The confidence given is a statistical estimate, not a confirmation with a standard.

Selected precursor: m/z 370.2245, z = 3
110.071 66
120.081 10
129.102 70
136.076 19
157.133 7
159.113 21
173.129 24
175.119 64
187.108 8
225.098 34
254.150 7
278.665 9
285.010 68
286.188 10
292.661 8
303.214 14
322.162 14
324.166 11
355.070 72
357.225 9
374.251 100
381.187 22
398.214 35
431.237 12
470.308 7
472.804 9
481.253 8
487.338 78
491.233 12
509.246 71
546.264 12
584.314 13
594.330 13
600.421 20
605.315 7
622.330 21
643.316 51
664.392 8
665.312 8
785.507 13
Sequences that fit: {"HSVGQIIAKR": "99%"}
Modifications: none; Error: +0.4 ppm; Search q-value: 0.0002; From protein: Maestro heat-like repeat-containing protein family member 1 (MROH1, Q8NDA8); Position in protein: 1036-1045; Stretches of unproven order: H1-S2
Fragment annotation: 110.071: immonium H, 159.113: int SV-CO, 175.119: y1, 187.108: int SV, 225.098: b2, 286.188: y2-NH3, 303.214: y2, 324.166: b3, 357.225: y3-NH3, 374.251: y3, 381.187: b4, 470.308: y4-NH3, 481.253: a5, 487.338: y4, 491.233: b5-H2O, 509.246: b5, 600.421: y5, 622.330: b6, 785.507: y7

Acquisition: Organism: Homo sapiens. Sample conditions: clinical group: acute myeloid leukemia; extract: HLA-bound peptides (immunoprecipitation). Digestion: none; peptides measured without protease treatment. The peptide ions were fragmented by HCD.